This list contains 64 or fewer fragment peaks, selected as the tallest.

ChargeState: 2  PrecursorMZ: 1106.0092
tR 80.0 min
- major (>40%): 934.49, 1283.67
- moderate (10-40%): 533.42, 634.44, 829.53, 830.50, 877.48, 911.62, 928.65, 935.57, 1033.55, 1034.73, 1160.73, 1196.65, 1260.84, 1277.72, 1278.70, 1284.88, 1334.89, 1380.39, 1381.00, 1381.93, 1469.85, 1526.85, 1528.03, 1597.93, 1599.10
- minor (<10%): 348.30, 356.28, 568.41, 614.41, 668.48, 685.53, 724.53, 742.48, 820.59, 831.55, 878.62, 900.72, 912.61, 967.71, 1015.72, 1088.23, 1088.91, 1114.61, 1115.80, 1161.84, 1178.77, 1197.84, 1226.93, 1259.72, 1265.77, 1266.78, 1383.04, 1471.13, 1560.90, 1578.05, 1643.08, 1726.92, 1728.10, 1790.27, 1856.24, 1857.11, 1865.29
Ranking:
1) (cam)-GQIEEAGWSYVGGWTGQGGSK (very weak, 35%)
2) GQIE(cam)EAGWSYVGGWTGQGGSK (very weak, 15%)
3) GQIEE(cam)AGWSYVGGWTGQGGSK (very weak, 5%)
Neutral mass: 2210.004 Da
Fragment ions for the leading candidate:
348.30 → y4
356.28 → b3
533.42 → y6
614.41 → b5
634.44 → y7
668.48 → b6-NH3
685.53 → b6
724.53 → b7-H2O
742.48 → b7
820.59 → y8
877.48 → y9
878.62 → y9 M+1
900.72 → a8
911.62 → b8-NH3
912.61 → b8-NH3 M+1
928.65 → b8 or y18^2+
934.49 → y10
935.57 → y10 M+1
1015.72 → b9
1033.55 → y11
1034.73 → y11 M+1
1160.73 → b10-H2O
1161.84 → b10-H2O M+1
1196.65 → y12
1197.84 → y12 M+1
1259.72 → b11-H2O
1260.84 → b11-NH3
1265.77 → y13-H2O
1266.78 → y13-NH3
1277.72 → b11
1278.70 → b11 M+1
1283.67 → y13
1334.89 → b12
1469.85 → y14
1526.85 → y15
1528.03 → y15 M+1
1560.90 → b14-NH3
1578.05 → b14
1597.93 → y16
1599.10 → y16 M+1
1726.92 → y17
1728.10 → y17 M+1

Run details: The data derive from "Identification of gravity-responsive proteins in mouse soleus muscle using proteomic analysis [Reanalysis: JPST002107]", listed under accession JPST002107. The sample is from Mus musculus. Recorded for this sample: strain: C57BL/6J; material: soleus muscle; treatment: spaceflight. enzyme=trypsin. Instrument = LTQ Orbitrap Elite. MS2 resolution: low (0.5 m/z tolerance).